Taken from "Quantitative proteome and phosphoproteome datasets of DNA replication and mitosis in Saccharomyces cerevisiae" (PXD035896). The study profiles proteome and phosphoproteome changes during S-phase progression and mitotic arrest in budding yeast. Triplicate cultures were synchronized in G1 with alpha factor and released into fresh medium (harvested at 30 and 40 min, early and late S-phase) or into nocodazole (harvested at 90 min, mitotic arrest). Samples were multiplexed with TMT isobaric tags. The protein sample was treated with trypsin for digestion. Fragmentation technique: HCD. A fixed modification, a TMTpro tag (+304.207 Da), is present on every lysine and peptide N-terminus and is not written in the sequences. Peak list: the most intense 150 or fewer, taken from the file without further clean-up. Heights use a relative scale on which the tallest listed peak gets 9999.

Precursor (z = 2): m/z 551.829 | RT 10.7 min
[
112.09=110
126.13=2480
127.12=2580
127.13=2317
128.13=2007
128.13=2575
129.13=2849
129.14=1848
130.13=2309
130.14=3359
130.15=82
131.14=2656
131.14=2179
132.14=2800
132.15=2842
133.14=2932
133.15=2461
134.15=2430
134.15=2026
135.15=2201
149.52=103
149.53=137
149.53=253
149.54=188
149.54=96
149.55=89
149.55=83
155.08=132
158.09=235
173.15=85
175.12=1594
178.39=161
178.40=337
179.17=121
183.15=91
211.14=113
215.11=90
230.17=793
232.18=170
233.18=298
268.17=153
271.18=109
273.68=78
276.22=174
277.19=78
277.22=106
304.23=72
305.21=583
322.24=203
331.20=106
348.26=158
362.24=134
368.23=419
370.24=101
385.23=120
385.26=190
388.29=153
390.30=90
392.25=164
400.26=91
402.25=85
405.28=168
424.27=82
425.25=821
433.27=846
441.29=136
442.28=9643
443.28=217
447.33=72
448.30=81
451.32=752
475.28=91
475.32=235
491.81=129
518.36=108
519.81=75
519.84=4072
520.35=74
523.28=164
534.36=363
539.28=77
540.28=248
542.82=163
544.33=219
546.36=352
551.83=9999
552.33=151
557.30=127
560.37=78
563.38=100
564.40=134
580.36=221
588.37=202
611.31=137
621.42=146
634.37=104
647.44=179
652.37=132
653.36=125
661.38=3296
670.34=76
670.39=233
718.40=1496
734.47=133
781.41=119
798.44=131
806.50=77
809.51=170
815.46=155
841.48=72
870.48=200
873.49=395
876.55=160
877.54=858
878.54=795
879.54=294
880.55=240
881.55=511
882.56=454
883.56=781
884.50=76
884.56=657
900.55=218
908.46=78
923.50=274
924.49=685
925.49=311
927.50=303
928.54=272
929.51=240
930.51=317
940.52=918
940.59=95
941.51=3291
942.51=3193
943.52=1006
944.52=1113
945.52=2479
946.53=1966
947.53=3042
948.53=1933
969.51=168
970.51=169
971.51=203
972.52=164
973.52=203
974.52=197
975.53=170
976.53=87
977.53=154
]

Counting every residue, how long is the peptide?
Length: 7 residues.

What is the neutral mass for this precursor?
(m/z − 1.00728) × 2 = 1101.643 Da.

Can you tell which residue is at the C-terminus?
That is arginine (R).

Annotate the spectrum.
- 112.09: immonium R-NH3
- 126.13: tag reporter
- 127.12: tag reporter
- 127.13: tag reporter
- 128.13: tag reporter
- 128.13: tag reporter
- 129.13: tag reporter
- 129.14: tag reporter
- 130.13: tag reporter
- 130.14: tag reporter
- 130.15: tag reporter
- 131.14: tag reporter
- 131.14: tag reporter
- 132.14: tag reporter
- 132.15: tag reporter
- 133.14: tag reporter
- 133.15: tag reporter
- 134.15: tag reporter
- 134.15: tag reporter
- 135.15: tag reporter
- 155.08: internal GP
- 158.09: y1-NH3
- 175.12: y1
- 183.15: internal PL-CO
- 211.14: internal PL
- 268.17: internal GPL
- 271.18: y2-NH3
- 305.21: cleaved tag
- 368.23: y3-NH3
- 385.26: y3
- 405.28: a1
- 424.27: y4-H2O
- 425.25: y4-NH3
- 433.27: b1
- 442.28: y4
- 443.28: y4 M+1
- 518.36: a2
- 540.28: y5-NH3
- 542.82: precursor-H2O++
- 546.36: b2
- 551.83: precursor++
- 552.33: precursor++ M+1
- 557.30: y5
- 653.36: y6-NH3
- 661.38: b3
- 670.39: y6
- 718.40: b4
- 815.46: b5
- 900.55: a6
- 928.54: b6

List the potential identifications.
QLDGPLR (very strong, 99%)

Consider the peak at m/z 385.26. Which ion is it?
m/z 385.26 is assigned as y3, that is, the last 3 residues (PLR), charge 1+.

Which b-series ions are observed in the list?
b1, b2, b3, b4, b5 and b6.

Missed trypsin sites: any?
None.

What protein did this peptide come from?
Reduced viability upon starvation protein 161 (RVS161, P25343), residues 107 to 113.